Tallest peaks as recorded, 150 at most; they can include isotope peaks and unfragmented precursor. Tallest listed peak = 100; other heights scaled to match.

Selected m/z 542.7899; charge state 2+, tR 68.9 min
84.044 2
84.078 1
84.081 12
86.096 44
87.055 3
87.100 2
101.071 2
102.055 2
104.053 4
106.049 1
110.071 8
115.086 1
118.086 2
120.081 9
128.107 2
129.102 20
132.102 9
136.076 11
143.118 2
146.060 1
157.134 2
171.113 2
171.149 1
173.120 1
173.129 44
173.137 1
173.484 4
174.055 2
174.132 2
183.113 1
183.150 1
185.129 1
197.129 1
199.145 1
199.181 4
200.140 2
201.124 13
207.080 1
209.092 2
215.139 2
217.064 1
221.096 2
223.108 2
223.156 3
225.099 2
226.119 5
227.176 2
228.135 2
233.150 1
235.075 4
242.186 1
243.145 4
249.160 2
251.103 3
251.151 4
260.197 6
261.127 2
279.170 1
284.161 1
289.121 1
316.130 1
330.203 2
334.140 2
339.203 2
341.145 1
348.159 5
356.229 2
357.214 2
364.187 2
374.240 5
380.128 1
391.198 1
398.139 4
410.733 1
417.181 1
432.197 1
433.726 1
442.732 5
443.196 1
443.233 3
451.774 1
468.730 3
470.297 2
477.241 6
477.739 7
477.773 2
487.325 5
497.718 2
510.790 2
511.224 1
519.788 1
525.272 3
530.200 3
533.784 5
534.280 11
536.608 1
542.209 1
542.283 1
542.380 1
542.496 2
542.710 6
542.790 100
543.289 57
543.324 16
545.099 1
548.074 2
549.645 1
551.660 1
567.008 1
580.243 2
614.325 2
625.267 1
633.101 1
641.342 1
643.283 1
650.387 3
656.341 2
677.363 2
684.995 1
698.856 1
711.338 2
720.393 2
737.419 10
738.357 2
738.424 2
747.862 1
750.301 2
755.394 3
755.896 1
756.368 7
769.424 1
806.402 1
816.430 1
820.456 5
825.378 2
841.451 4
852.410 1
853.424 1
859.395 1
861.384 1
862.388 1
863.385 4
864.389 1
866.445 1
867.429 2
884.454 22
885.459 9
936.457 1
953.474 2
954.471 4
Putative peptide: SIM[+15.9949]SYLNKL
Posterior probability: 99%
Close rivals: none
Modified residues: oxidation on M3; Calculated mass: 1083.5634 Da; Share of listed intensity explained: 68%; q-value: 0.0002; Protein match: Coiled-coil domain-containing protein 14 (CCDC14, Q49A88); Location: 689-697; Organism: Homo sapiens; Neutral mass: 1083.565 Da; Residues the ladder does not order: S1-I2
Annotation:
542.790,parent^2
543.289,parent^2 13C
173.129,a2
86.096,imm(L/I)
884.454,y7
201.124,b2
84.081,imm(K-NH3)
534.280,parent-NH3^2
136.076,imm(Y)
737.419,y6
885.459,y7 13C
132.102,y1
260.197,y2
477.241,b8^2
374.240,y3
442.732,y7^2
820.456,y7-CH4SO
487.325,y4
348.159,b3
533.784,parent-H2O^2
104.053,imm(M)
235.075,internal-M[+15.9949]S
398.139,internal-M[+15.9949]SY
243.145,internal-NK
650.387,y5
443.233,y7^2 13C
468.730,b8-NH3^2
251.103,internal-SY
87.055,imm(N)
738.424,y6 13C
953.474,b8
580.243,b5-H2O
510.790,parent-CH4SO^2
867.429,y7-NH3
825.378,b7
228.135,internal-LN
357.214,y3-NH3
200.140,internal-LN-CO
356.229,y3-H2O
720.393,y6-NH3
470.297,y4-NH3
364.187,internal-SYL
711.338,b6
223.108,internal-SY-CO
261.127,internal-IM[+15.9949]
87.100,imm(L/I) 13C
936.457,b8-NH3
410.733,y7-CH4SO^2
183.113,b2-H2O
242.186,y2-H2O
217.064,internal-M[+15.9949]S-H2O
391.198,internal-YLN
866.445,y7-H2O
284.161,b3-CH4SO
511.224,internal-IM[+15.9949]SY
417.181,b4-H2O
207.080,internal-M[+15.9949]S-CO
380.128,internal-M[+15.9949]SY-H2O
433.726,y7-H2O^2

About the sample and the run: Taxonomy: Homo sapiens. Take into account that no protease digestion was applied to these peptides. Spectra were acquired by HCD fragmentation; the instrument was Orbitrap Fusion.